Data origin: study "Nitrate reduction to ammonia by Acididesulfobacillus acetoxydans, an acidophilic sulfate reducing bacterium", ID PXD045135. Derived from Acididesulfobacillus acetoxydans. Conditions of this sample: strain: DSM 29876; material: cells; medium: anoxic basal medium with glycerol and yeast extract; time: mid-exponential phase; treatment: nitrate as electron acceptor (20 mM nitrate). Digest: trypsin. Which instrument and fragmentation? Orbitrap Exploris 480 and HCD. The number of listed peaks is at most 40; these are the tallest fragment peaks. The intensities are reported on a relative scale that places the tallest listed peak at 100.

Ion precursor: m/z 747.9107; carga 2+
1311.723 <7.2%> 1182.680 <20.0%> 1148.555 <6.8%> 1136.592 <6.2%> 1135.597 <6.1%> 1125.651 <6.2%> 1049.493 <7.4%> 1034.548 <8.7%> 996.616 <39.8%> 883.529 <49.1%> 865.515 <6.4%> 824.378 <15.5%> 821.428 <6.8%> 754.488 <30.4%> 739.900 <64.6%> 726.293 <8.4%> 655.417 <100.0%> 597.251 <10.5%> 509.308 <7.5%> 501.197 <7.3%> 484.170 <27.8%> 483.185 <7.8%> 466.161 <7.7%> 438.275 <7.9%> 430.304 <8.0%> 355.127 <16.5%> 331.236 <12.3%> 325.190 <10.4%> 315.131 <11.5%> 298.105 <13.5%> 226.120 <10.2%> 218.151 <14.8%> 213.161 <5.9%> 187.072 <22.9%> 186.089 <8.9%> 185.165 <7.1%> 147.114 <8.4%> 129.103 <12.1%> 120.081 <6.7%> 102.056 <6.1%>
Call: LVFTGGVAYNQAVR
Estimated confidence: 90%
Competing matches: none in contention
Molecular formula: C68H107N19O19
Share of listed intensity explained: 7%
Source protein: Activator of (R)-2-hydroxyglutaryl-CoA dehydratase (DEACI_0126, A0A8S0X2U2)
Protein's organism: Acididesulfobacillus acetoxydans
Observed mass: 1493.807 Da
Order not fixed by the main ion series: L1-V2, G5-V7, A8-R14
Peak assignments: 120.081 is immonium F, 185.165 is a2, 213.161 is b2, 821.428 is y7, 1034.548 is y10, 1135.597 is y11, 1136.592 is y11 isotope
Probable second peptide in the scan: QGEGEIEVPQVLAK, 2+, precursor 748.91. Ions: 147.114 is y1, 186.089 is b2, 218.151 is y2, 315.131 is b3, 331.236 is y3, 430.304 is y4, 501.197 is b5, 655.417 is y6, 883.529 is y8, 1125.651 is y10, 1182.680 is y11, 1311.723 is y12